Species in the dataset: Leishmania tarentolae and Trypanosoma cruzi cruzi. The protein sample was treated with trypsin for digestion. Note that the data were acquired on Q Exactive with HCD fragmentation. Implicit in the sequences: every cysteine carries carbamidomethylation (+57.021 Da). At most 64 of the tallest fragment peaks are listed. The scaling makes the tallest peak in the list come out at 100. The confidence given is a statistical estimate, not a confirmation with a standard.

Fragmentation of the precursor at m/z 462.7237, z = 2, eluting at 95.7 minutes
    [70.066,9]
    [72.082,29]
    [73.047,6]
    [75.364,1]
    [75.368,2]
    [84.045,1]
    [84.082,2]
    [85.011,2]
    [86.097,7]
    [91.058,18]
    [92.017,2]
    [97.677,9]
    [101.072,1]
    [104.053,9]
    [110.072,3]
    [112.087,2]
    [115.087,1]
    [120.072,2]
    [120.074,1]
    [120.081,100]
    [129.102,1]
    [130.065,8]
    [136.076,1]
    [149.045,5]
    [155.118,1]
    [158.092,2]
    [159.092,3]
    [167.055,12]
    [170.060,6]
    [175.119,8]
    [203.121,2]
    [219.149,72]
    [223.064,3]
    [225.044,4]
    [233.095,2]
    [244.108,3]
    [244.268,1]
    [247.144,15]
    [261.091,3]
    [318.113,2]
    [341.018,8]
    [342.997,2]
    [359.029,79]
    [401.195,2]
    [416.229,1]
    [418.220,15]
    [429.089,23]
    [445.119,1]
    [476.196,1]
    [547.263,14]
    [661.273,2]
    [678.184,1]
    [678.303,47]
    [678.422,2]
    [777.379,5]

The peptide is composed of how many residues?
It contains 7 residues.

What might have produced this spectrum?
- FVMEGWR (very high)

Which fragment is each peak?
72.082 (imm. V); 84.045 (imm. E-H2O); 104.053 (imm. M); 112.087 (imm. R-NH3); 120.081 (imm. F); 158.092 (y1-NH3); 159.092 (imm. W); 175.119 (y1); 219.149 (a2); 233.095 (int(ME-CO)); 244.108 (int(GW)); 247.144 (b2); 261.091 (int(ME)); 318.113 (int(MEG)); 401.195 (y3-NH3); 418.220 (y3); 547.263 (y4); 661.273 (y5-NH3); 678.303 (y5); 777.379 (y6)

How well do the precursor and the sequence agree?
The m/z should be 462.7235 in theory, so the error is +0.5 ppm.